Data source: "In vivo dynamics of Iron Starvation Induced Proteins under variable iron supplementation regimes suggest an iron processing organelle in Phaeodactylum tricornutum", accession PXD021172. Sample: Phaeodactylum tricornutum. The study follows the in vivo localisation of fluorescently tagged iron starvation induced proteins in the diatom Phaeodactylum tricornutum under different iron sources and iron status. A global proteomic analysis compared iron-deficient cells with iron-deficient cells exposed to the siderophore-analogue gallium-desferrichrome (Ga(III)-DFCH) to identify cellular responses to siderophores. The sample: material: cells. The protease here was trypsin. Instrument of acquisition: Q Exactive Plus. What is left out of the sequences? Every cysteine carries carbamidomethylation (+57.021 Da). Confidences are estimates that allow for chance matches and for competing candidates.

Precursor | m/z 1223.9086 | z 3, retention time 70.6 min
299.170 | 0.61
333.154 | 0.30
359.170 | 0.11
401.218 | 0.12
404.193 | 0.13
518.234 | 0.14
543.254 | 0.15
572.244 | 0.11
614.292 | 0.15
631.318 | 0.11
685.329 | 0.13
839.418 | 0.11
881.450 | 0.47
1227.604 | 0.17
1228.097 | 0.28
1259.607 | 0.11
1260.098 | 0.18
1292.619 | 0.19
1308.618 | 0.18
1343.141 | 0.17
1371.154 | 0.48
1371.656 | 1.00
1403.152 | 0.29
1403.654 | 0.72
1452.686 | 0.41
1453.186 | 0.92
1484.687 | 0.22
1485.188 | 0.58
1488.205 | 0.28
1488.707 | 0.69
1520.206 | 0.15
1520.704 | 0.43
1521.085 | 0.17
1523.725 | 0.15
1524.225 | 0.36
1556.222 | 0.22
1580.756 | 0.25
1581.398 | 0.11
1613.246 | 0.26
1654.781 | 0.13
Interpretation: INAFNAAYGTESCVM[+15.9949]SFIVNRPSNEPGFYLER
Confidence: 90%
Other possibilities: none in contention
Chemical formula: C162H241N43O51S2
Monoisotopic mass: 3668.7028 Da
Bond coverage: 7 of 31
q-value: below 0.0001
Taxon: Phaeodactylum tricornutum
Fragment annotation: 1371.66 -> y24-CH4SO++ M+1; 1453.19 -> y25-CH4SO++ M+1; 1403.65 -> y24++ M+1; 1488.71 -> y26-CH4SO++ M+1; 299.17 -> b3; 1485.19 -> y25++ M+1; 1371.15 -> y24-CH4SO++; 881.45 -> y7; 1520.70 -> y26++ M+1; 1452.69 -> y25-CH4SO++; 333.15 -> internal-NAF; 1403.15 -> y24++; 1488.21 -> y26-CH4SO++; 1484.69 -> y25++; 1308.62 -> y11; 1520.21 -> y26++; 614.29 -> b6-NH3; 543.25 -> b5-NH3; 404.19 -> internal-AFNA; 685.33 -> b7-NH3; 631.32 -> b6; 839.42 -> y14++